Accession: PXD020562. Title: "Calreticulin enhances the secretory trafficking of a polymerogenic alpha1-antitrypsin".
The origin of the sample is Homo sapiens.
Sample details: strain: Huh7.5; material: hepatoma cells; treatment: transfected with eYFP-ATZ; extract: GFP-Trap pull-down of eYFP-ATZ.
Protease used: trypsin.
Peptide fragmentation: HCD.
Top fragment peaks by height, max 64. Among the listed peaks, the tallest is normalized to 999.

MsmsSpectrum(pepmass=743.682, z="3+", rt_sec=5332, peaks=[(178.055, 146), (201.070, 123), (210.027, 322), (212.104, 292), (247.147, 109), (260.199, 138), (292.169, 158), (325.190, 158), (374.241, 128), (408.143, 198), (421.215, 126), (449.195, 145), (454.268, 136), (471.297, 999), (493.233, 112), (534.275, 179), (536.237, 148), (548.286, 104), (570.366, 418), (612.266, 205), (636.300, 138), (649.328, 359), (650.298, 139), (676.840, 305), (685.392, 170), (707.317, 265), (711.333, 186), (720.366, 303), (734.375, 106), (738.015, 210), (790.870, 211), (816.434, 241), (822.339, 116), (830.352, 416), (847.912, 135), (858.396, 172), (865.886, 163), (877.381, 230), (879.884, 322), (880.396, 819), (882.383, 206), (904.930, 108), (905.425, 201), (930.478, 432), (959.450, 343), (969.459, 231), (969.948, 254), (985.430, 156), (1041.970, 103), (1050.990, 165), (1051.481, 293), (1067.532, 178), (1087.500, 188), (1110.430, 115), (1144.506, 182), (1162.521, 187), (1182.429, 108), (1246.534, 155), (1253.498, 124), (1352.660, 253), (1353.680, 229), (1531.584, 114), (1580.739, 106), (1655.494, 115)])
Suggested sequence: unidentified
Measured neutral mass: 2228.024 Da